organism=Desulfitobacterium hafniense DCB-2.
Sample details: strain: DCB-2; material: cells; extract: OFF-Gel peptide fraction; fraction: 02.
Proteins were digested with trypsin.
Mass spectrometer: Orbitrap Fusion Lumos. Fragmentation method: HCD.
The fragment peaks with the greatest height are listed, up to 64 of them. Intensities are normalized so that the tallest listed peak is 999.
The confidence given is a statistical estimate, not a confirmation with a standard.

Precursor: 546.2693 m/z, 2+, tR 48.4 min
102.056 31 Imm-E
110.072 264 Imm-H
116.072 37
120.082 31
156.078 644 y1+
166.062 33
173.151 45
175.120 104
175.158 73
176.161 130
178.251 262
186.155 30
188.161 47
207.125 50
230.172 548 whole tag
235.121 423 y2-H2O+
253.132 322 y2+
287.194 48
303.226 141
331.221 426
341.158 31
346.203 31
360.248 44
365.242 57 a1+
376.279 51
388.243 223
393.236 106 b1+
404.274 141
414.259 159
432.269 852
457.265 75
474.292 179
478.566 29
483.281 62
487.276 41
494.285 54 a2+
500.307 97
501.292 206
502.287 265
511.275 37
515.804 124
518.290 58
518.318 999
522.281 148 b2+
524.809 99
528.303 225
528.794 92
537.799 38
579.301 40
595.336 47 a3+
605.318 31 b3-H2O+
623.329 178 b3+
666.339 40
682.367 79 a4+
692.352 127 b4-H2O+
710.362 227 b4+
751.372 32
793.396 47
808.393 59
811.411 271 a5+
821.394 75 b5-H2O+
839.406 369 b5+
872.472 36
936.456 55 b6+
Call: (tmt)-YETSEPH
Chance of being right: 0.99
Next best: none close
PTMs: a TMT 6/10/11-plex tag on the N-terminus
Elemental formula: C45[13C]4H71N10[15N]O17
Theoretical neutral mass: 1090.5134 Da
Bonds covered: 6 of 6
Precursor neutral mass: 1090.524 Da
Cleavage: one end was not made by the enzyme